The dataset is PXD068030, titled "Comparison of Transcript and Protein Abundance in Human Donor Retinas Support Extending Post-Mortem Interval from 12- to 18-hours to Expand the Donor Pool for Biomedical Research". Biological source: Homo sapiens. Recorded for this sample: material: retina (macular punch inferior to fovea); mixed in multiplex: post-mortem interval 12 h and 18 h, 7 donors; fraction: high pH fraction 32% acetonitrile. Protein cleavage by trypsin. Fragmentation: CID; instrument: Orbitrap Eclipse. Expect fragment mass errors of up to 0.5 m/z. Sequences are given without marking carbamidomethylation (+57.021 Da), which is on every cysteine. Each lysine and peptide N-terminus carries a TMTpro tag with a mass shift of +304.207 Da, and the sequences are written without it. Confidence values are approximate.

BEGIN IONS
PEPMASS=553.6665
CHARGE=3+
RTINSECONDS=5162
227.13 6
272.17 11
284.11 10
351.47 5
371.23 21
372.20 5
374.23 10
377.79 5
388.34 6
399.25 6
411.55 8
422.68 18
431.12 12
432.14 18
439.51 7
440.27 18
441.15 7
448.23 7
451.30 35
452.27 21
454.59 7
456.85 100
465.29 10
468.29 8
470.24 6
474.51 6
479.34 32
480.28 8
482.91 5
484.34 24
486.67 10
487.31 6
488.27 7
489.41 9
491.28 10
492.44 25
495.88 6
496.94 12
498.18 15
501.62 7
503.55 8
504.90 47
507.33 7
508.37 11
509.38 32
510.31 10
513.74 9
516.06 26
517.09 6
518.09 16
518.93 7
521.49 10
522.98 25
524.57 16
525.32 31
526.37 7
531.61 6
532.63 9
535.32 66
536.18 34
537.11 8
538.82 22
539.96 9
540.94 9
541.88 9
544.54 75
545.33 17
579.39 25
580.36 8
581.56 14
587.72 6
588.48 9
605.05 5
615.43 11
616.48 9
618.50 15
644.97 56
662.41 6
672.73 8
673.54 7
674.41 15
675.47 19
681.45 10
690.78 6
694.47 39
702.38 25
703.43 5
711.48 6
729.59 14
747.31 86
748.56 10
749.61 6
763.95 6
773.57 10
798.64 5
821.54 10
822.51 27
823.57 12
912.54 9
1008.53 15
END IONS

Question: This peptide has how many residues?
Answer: It has 12 residues.

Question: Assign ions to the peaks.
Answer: y2 (272.17), y3 (371.23), y4 (484.34), y5 (615.43), y6 (702.38), y8 (912.54), y8^2 (456.85), y9^2 (521.49), b4 (747.31), b6^2 (479.34), b7^2 (522.98), b8^2 (588.48), b9^2 (644.97), b10^2 (694.47), b2-H2O (487.31), b6-H2O^2 (470.24), y3 iso1 (372.20), y6 iso1 (703.43)

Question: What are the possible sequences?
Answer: SLIEPISMIVPR
Match confidence: very strong

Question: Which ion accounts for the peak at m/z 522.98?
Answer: m/z 522.98 is assigned as b7^2, that is, the first 7 residues (SLIEPIS), charge 2+.

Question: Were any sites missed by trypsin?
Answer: Missed cleavages: none.

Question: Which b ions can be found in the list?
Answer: b4, b6, b7, b8, b9 and b10.

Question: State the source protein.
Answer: Coronin-2A (CORO2A, Q92828), residues 348 to 359.